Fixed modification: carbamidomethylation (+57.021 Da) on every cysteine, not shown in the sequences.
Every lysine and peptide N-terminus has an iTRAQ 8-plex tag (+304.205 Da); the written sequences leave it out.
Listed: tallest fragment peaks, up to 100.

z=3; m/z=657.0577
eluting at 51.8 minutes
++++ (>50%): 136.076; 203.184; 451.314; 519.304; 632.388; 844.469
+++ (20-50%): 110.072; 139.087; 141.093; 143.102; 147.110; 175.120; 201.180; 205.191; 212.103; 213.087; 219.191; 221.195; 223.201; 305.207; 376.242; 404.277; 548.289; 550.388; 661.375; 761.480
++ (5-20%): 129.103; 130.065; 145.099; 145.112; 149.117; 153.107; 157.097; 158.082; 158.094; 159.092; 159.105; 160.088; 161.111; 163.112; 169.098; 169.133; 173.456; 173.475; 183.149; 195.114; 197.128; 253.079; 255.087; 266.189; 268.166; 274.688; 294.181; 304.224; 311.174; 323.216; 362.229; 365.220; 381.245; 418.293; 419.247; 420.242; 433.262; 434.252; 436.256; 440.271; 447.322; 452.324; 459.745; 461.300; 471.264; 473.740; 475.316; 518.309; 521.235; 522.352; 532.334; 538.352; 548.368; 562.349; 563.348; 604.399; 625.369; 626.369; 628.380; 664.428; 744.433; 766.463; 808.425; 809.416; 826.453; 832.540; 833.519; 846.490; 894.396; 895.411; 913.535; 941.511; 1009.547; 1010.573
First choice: VDIPDPPVAPNVK
Probability correct: 0.99
Precursor error: +0.4 ppm; Matched intensity: 29%; Cleavages seen: 9 of 12; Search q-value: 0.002; Measured neutral mass: 1968.151 Da; Residues the ladder does not order: P4-D5, P7-A9
Peak labels: 451.31 y1+; 519.30 b2+; 844.47 b5+; 632.39 b3+; 761.48 y4+; 404.28 b1+; 550.39 y2+; 381.25 y4++; 664.43 y3+; 294.18 internal PPV; 268.17 internal PVA; 563.35 y8++; 941.51 b6+; 604.40 a3+; 826.45 b5-H2O+

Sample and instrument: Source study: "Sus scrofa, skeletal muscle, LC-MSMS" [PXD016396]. Derived from Sus scrofa domesticus. Experimental condition: run type: fraction series; strain: Duroc x Landrace x Large White crossbred; material: longissimus dorsi skeletal muscle; multiplexed diets: control (1.31% lysine), lysine deficiency (0.83% lysine), lysine rescue, pooled reference; fraction: 14. The proteins were cleaved with trypsin. Data were collected with HCD fragmentation on Orbitrap Fusion.